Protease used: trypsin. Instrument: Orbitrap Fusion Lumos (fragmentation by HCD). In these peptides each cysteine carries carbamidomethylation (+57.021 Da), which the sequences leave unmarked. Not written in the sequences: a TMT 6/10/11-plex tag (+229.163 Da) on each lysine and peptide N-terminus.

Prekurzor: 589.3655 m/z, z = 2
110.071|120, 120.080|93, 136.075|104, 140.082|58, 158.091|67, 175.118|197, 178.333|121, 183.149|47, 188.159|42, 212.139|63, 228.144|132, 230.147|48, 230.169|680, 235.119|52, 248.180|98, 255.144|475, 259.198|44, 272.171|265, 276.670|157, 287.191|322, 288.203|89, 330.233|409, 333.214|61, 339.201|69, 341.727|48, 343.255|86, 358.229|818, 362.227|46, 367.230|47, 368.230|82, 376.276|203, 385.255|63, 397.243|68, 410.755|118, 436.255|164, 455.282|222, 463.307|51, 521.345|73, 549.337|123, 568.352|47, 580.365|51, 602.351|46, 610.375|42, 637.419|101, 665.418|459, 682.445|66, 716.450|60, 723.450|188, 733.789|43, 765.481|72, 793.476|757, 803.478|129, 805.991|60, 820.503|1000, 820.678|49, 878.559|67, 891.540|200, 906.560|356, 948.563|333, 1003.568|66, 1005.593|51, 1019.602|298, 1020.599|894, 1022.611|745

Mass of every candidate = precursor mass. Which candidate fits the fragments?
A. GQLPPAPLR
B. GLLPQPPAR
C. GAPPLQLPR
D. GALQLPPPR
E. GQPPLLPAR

Answer: C

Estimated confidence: 99%
Fragment matches:
- 820.503: y7
- 358.229: b2
- 793.476: b6
- 230.169: intact tag
- 255.144: y2-NH3
- 665.418: b5
- 330.233: a2
- 906.560: b7
- 287.191: b1
- 272.171: y2
- 455.282: b3
- 891.540: y8
- 175.118: y1
- 723.450: y6
- 436.255: internal-PPLQ
- 803.478: y7-NH3
- 549.337: internal-PPLQL
- 410.755: y7++
- 637.419: a5
- 368.230: y3-NH3
- 765.481: a6
- 339.201: internal-PLQ
- 158.091: y1-NH3
- 385.255: y3
- 580.365: parent-H2O++
- 362.227: y6++
- 259.198: a1